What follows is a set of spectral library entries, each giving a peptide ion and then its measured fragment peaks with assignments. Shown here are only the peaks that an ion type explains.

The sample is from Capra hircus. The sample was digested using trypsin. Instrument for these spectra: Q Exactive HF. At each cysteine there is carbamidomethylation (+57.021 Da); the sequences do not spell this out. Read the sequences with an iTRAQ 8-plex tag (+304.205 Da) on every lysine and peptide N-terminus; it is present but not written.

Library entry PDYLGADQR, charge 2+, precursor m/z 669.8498
'101.071' '3.1' "immonium Q"
'112.087' '3.0' "immonium R-NH3"
'136.076' '6.1' "immonium Y"
'158.093' '4.2' "y(1)-NH3"
'175.119' '18.8' "y(1)"
'244.093' '4.0' "int(DQ)"
'285.167' '5.0' "y(2)-H2O"
'286.151' '12.6' "y(2)-NH3"
'303.178' '100.0' "y(2)"
'305.210' '3.8' "intact tag"
'401.178' '2.6' "y(3)-NH3"
'489.238' '2.2' "y(4)"
'517.286' '10.9' "b(2)"
'529.242' '5.7' "y(5)-NH3"
'546.263' '17.5' "y(5)"
'659.345' '6.6' "y(6)"
'680.353' '3.9' "b(3)"
'822.410' '31.5' "y(7)"
'850.450' '2.0' "b(5)"
'937.450' '2.3' "y(8)"
Reliability: 99%

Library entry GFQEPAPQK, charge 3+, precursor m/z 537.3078
'101.071' '27.3' "immonium Q"
'102.055' '41.4' "immonium E"
'305.208' '32.3' "intact tag"
'330.204' '9.2' "y(3)-NH3++"
'338.718' '32.1' "y(3)++"
'362.230' '71.1' "b(1)"
'374.230' '9.0' "y(4)++"
'451.314' '100.0' "y(1)"
'481.302' '26.0' "a(2)"
'509.299' '44.2' "b(2)"
'561.359' '10.5' "y(2)-H2O"
'562.349' '28.1' "y(2)-NH3"
'579.371' '24.8' "y(2)"
'637.358' '52.4' "b(3)"
'676.430' '32.2' "y(3)"
'738.401' '21.4' "a(4)"
'766.399' '54.8' "b(4)"
Reliability: 99%